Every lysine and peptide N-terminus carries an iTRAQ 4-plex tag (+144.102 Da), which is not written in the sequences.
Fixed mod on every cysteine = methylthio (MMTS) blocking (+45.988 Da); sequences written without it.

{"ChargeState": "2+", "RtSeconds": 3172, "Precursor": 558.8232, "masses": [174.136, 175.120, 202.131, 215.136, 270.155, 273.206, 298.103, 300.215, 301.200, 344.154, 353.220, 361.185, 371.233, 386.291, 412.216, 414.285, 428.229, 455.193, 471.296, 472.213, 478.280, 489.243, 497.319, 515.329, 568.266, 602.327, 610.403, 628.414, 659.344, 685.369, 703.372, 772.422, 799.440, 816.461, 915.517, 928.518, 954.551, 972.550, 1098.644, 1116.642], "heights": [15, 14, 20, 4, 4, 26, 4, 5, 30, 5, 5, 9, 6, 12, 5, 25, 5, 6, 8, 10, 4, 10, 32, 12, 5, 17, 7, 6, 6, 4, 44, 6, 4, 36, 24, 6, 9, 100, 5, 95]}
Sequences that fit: {"GVLTIQGER": 0.99}
Formula: C45[13C]3H85N14[15N]O15 | Mass error: -9.1 ppm | Bonds covered: 7 of 8 | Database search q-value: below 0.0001 | From protein: Hsp20/alpha crystallin family protein (DN052_15375, A0A2W1KDV3) | Organism: Acidithiobacillus ferrooxidans | Observed mass: 1115.632 Da | Residues whose order the peaks leave open: G7-E8
Peaks accounted for: 174.136 = a1; 175.120 = y1; 202.131 = b1; 273.206 = a2; 301.200 = b2; 344.154 = y3-17; 361.185 = y3; 386.291 = a3; 414.285 = b3; 472.213 = y4-17; 489.243 = y4; 497.319 = b4-18; 515.329 = b4; 602.327 = y5; 610.403 = b5-18; 628.414 = b5; 685.369 = y6-18; 703.372 = y6; 799.440 = y7-17; 816.461 = y7; 915.517 = y8

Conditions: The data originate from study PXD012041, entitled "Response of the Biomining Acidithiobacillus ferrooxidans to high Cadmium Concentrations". Sample organism: Acidithiobacillus ferrooxidans ATCC 53993. The sample: strain: ATCC 53993; material: cells; itraq mix: control (114), adapted to 100 mM CdSO4 (115), 60 min shock in 75 mM CdSO4 (116). Digestion: trypsin. For these measurements the instrument was TripleTOF 5600.